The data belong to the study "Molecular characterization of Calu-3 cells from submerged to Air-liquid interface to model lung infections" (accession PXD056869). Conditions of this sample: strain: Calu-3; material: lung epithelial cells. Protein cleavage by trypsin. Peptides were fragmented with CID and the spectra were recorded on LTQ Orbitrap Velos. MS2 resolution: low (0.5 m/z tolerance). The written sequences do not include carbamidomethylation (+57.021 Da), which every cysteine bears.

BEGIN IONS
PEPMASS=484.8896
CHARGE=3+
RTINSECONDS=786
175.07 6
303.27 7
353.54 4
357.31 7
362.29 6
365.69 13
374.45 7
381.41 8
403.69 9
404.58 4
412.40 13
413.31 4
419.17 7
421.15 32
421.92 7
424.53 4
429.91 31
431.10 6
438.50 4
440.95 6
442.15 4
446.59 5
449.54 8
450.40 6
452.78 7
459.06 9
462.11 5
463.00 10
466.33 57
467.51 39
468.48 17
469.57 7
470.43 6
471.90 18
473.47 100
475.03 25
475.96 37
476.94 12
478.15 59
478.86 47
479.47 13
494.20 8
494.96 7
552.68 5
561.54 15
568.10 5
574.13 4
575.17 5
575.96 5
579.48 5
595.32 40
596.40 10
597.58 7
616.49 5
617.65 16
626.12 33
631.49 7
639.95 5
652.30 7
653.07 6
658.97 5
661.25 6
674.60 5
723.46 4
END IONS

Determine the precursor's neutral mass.
First m/z − 1.00728, then × 3: 1451.647 Da.

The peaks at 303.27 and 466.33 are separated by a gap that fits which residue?
The residue matching the gap of 163.06 is tyrosine (Y), residue mass 163.06.

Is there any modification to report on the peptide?
No modification to report.

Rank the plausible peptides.
DSERQNQEYQR - almost certain

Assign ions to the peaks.
303.27 y(2), 365.69 b(6) 2+, 429.91 b(7) 2+, 466.33 y(3), 478.86 p-H2O 3+, 561.54 y(8) 2+, 595.32 y(4), 596.40 y(4) iso1, 626.12 y(9) 2+, 723.46 y(5)

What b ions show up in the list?
b6 and b7.

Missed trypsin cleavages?
Count: 1. Location: after R4.

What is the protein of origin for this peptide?
Keratin, type I cytoskeletal 19 (KRT19, P08727), residues 355 to 365.

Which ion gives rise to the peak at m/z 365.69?
The annotation at m/z 365.69 is b(6) 2+, which stands for the first 6 residues (DSERQN), charge 2+.